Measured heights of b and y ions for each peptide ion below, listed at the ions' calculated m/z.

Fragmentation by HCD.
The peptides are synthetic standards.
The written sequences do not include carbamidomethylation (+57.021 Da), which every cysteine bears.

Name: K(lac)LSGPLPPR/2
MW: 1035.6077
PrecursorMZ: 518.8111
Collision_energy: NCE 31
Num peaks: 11
175.119 100 y1
272.172 37 y2
278.160 2 b5^2+
314.207 35 b2
369.224 70 y3
383.229 9 b7^2+
401.239 19 b3
579.361 16 y5
636.383 20 y6
723.415 99 y7
765.451 10 b7

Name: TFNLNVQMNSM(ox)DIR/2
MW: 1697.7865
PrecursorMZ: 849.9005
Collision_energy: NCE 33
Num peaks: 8
175.119 40 y1
249.123 2 b2
288.203 92 y2
403.230 22 y3
550.265 13 y4
637.297 47 y5
817.420 3 b7
1149.536 100 b10

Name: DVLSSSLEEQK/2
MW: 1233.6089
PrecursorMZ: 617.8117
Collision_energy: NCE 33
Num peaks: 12
147.113 21 y1
215.103 87 b2
275.171 20 y2
328.187 16 b3
404.214 20 y3
415.219 3 b4
533.257 17 y4
646.341 12 y5
733.373 21 y6
820.405 54 y7
907.437 100 y8
1020.521 53 y9

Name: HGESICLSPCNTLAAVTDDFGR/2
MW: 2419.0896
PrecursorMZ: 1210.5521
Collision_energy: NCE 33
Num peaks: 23
175.119 40 y1
195.088 41 b2
324.130 32 b3
379.209 100 y3
411.162 26 b4
494.236 61 y4
524.246 27 b5
609.263 15 y5
684.277 47 b6
710.310 29 y6
797.361 24 b7
809.379 22 y7
880.416 26 y8
884.393 40 b8
951.453 23 y9
1064.537 12 y10
1165.585 10 y11
1279.628 11 y12
1439.658 14 y13
1536.711 90 y14
1623.743 61 y15
1736.827 18 y16
1896.858 19 y17

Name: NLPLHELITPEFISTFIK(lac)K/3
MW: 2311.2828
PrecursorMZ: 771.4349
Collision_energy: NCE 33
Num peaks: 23
147.113 24 y1
228.134 29 b2
325.187 6 b3
347.229 73 y2
438.271 4 b4
460.313 22 y3
575.330 9 b5
607.381 21 y4
629.346 7 b11^2+
641.358 12 y10^2+
704.373 36 b6
708.429 26 y5
795.461 100 y6
817.457 50 b7
908.545 35 y7
930.541 52 b8
1031.588 46 b9
1055.614 44 y8
1184.656 16 y9
1257.684 24 b11
1281.709 34 y10
1382.757 6 y11
1404.752 9 b12

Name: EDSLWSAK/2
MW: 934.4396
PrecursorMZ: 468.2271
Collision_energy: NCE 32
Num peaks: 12
147.113 40 y1
218.150 29 y2
245.077 12 b2
302.676 3 y5^2+
305.182 81 y3
332.109 4 b3
445.193 2 b4
491.261 100 y4
604.345 16 y5
631.272 1 b5
691.377 29 y6
806.404 7 y7

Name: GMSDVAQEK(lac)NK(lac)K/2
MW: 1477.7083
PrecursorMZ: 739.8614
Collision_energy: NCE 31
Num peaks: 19
147.113 100 y1
189.069 80 b2
276.101 15 b3
347.229 34 y2
391.128 56 b4
459.748 2 y6^2+
461.272 57 y3
490.197 16 b5
561.234 2 b6
566.751 6 b10^2+
602.314 6 y9^2+
661.388 51 y4
689.292 20 b7
711.351 5 y11^2+
790.430 29 y5
818.335 1 b8
918.489 38 y6
989.526 97 y7
1088.595 9 y8

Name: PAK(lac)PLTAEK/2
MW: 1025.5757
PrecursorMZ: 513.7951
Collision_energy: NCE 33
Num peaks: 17
147.113 31 y1
169.097 19 b2
276.155 7 y2
329.692 1 y6^2+
340.703 1 b6^2+
347.193 9 y3
369.213 50 b3
429.750 6 y7^2+
448.240 17 y4
466.266 3 b4
561.324 5 y5
579.350 4 b5
658.377 100 y6
680.398 3 b6
751.435 4 b7
858.493 26 y7
929.530 44 y8

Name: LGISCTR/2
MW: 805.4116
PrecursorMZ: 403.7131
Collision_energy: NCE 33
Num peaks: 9
171.113 12 b2
175.119 41 y1
262.118 1 y4^2+
276.167 4 y2
284.197 1 b3
436.197 11 y3
523.229 81 y4
636.313 27 y5
693.335 100 y6

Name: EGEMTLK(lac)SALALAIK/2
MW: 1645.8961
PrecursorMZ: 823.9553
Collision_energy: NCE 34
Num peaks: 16
147.113 34 y1
187.071 22 b2
260.197 26 y2
316.114 55 b3
331.234 35 y3
444.318 30 y4
515.355 31 y5
548.202 5 b5
628.439 14 y6
699.476 21 y7
786.508 100 y8
861.402 5 b7
986.624 89 y9
1099.708 45 y10
1200.756 38 y11
1331.797 8 y12

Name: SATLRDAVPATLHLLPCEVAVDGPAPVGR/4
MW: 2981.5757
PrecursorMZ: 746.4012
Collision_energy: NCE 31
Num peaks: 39
159.076 8 b2
175.119 78 y1
214.634 7 y4^2+
232.140 20 y2
298.679 24 y6^2+
331.209 1 y3
428.262 44 y4
456.251 12 b9^2+
491.769 3 b10^2+
499.299 15 y5
519.291 3 y11^2+
520.635 2 b15^3+
529.309 3 b5
542.293 1 b11^2+
596.352 51 y6
653.373 89 y7
667.365 23 b13^2+
691.370 2 y20^3+
712.354 2 y14^2+
715.373 10 b7
723.907 50 b14^2+
768.400 100 y8
780.449 45 b15^2+
814.442 28 b8
852.448 14 b25^3+
867.468 28 y9
908.991 21 b17^2+
911.495 1 b9
938.505 30 y10
950.509 3 y18^2+
973.512 67 b18^2+
1001.033 2 y19^2+
1023.046 49 b19^2+
1037.574 2 y11
1058.565 28 b20^2+
1083.579 3 b11
1085.078 2 y21^2+
1446.806 5 b14
1559.890 7 b15

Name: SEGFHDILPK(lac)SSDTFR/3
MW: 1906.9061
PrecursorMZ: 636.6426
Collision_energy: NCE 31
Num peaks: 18
175.119 58 y1
217.082 29 b2
274.103 19 b3
313.151 1 y5^2+
322.187 2 y2
423.235 15 y3
456.725 4 y7^2+
505.251 100 y8^2+
538.262 8 y4
558.231 22 b5
625.294 2 y5
673.258 32 b6
712.326 65 y6
744.378 3 y12^2+
786.342 41 b7
899.426 36 b8
912.442 25 y7
1009.495 44 y8